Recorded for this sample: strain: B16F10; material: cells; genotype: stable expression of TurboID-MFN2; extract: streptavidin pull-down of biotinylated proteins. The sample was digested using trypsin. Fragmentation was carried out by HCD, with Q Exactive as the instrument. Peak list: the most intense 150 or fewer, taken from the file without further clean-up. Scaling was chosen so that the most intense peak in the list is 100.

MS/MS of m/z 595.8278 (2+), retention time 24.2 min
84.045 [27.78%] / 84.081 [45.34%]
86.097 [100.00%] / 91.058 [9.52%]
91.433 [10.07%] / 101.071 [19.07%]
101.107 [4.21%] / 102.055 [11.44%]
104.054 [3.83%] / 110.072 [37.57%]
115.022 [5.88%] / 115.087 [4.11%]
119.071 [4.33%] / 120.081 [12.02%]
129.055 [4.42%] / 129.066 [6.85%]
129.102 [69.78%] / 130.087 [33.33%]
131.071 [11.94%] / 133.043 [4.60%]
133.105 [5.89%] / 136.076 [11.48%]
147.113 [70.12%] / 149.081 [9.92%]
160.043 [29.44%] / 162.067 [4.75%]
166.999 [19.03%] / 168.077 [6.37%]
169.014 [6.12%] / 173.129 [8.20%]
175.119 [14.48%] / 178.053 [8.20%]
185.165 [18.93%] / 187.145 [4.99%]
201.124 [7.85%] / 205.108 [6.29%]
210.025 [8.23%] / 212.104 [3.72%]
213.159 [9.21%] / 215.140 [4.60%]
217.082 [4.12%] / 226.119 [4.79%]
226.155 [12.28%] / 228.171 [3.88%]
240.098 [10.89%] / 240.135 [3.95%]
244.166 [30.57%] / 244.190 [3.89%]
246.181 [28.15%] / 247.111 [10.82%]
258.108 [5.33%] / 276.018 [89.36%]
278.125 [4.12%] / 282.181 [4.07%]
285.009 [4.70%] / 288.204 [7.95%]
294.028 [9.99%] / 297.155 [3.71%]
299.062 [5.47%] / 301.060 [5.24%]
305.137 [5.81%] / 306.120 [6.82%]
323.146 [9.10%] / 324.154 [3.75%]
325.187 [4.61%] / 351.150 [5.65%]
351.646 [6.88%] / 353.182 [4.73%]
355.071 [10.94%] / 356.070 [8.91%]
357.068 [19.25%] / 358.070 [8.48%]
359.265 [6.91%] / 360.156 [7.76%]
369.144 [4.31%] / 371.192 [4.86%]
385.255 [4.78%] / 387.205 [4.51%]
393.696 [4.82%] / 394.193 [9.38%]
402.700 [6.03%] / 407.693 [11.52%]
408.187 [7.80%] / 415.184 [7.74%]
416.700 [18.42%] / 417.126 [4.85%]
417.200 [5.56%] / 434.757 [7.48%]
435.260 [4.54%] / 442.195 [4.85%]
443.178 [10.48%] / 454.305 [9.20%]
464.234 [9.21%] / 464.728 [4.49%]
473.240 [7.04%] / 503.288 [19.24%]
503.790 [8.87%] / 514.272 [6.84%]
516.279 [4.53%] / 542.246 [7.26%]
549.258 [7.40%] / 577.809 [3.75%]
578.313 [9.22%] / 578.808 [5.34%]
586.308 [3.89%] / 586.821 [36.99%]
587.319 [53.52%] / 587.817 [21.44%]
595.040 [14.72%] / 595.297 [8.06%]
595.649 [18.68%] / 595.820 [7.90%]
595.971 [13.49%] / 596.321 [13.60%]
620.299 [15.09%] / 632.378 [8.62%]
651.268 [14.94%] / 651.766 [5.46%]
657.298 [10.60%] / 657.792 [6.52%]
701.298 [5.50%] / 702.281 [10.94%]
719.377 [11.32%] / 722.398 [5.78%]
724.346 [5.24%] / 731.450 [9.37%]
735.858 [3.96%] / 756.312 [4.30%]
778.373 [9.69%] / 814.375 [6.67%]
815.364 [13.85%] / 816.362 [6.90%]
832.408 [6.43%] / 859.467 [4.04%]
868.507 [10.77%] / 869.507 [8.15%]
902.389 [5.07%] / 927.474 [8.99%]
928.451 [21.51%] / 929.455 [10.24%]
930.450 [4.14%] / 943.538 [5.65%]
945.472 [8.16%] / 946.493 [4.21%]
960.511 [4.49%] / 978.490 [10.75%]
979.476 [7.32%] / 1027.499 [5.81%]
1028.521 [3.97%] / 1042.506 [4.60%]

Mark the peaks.
imm. Q-NH3 84.045, imm. K-NH3 84.081, imm. L/I 86.097, a1 101.071, imm. K 101.107, imm. H 110.072, y1-H2O 129.102, y1-NH3 130.087, imm. C(cam) 133.043, y1 147.113, b2-H2O 168.077, internal LV-CO 185.165, internal LV 213.159, y2-H2O 228.171, y2 246.181, b3-H2O 305.137, b3-NH3 306.120, b3 323.146, b6-H2O++ 351.150, b6-NH3++ 351.646, y3 359.265, b6++ 360.156, internal C[+57.0215]LL 387.205, b7-H2O++ 407.693, b7-NH3++ 408.187, b7++ 416.700, b7++ isotope 417.200, y7++ 434.757, y7++ isotope 435.260, b4-H2O 442.195, b4-NH3 443.178, b8-H2O++ 464.234, b8-NH3++ 464.728, b8++ 473.240, y8++ 503.288, y8++ isotope 503.790, b5-NH3 542.246, prec-H2O++ 586.821, prec-NH3++ 587.319, prec-NH3++ isotope 587.817, y5 632.378, b6-H2O 701.298, b6-NH3 702.281, y6 731.450, b7-H2O 814.375, b7-NH3 815.364, b7-NH3 isotope 816.362, y7 868.507, y7 isotope 869.507, b8-NH3 928.451, b8-NH3 isotope 929.455, b8 945.472

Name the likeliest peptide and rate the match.
QGHHVC[+57.0215]LLVK
P(correct): 99%
Lower-ranked matches: none in contention

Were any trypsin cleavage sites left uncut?
No site was missed.